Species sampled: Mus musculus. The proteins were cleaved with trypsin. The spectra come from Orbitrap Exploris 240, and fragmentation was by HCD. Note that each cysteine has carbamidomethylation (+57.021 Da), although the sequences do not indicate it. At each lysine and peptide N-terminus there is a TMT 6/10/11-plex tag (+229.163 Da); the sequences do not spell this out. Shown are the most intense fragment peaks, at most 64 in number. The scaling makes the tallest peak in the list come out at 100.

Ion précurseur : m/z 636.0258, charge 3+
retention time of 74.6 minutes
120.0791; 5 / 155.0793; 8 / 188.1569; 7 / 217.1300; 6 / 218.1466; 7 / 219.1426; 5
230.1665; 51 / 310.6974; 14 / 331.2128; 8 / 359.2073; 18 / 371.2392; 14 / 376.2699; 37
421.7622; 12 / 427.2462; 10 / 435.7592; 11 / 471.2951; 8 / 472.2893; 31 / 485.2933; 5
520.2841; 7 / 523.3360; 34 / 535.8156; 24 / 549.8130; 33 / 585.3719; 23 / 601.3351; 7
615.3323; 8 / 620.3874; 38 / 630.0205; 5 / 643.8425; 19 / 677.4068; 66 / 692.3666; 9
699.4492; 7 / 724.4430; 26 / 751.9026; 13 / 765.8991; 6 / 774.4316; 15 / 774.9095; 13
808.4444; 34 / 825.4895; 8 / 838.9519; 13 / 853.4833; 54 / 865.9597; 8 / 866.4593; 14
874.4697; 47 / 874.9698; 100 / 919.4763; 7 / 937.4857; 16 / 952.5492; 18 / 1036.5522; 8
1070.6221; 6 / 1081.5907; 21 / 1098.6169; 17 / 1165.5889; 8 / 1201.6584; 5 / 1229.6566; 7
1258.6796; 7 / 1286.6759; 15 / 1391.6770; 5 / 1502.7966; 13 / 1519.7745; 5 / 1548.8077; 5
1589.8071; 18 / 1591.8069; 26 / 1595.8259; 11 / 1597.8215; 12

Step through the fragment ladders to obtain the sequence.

The precursor appears at m/z 636.0258 with charge 3+; its neutral mass is 1905.056 Da.

The y-ion series, read from the C-terminus, with a start of 19.018 (water plus a proton):
y1 376.2699: +357.2521 = K(+229.16)
y2 523.3360: +147.0661 = F
y3 620.3874: +97.0514 = P
y4 677.4068: +57.0194 = G
y5 808.4444: +131.0376 = M
y6 937.4857: +129.0413 = E
y7 1036.5522: +99.0665 = V
y8 1165.5889: +129.0367 = E
From the final y ion to the whole peptide (MH+): 740.47 = an unread stretch

Start at 1.007 (a proton) and follow the b series from the N-terminus:
b1 359.2073: +358.2000 = E with the terminal +229.16
b2 472.2893: +113.0820 = L/I
b3 585.3719: +113.0826 = L/I
b? 1098.6169: +513.2450 = an unread stretch
b? 1229.6566: +131.0397 = M
b? 1286.6759: +57.0193 = G
The whole peptide (MH+ - H2O) lies 601.38 above the last b ion, matching an unread stretch

Between the cleavages of b 585.3719 and y 1165.5889, by the precursor mass: 156.11 = R

The match is ELIREVEMGPFK (calculated mass 1905.080 Da). The mass differences alone cannot distinguish L from I.

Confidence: 0.99
Assignments:
677.41 → y4
853.48 → b5-NH3
230.17 → tag ion
620.39 → y3
376.27 → y1
808.44 → y5
523.34 → y2
549.81 → b7++
472.29 → b2
724.44 → b4-NH3
585.37 → b3
1081.59 → b7-NH3
643.84 → b9++
359.21 → b1
952.55 → b6-NH3
1098.62 → b7
937.49 → y6
774.43 → y11++
1286.68 → b9
310.70 → y3++
371.24 → b4++
435.76 → b5++
427.25 → b5-NH3++
692.37 → b10++
1036.55 → y7
615.33 → b8++
1165.59 → y8
331.21 → a1
155.08 → int GP
1258.68 → a9
919.48 → y6-H2O
1229.66 → b8
1070.62 → a7
765.90 → b11++
485.29 → b6++
630.02 → prec-H2O+++
1201.66 → a8
120.08 → F immonium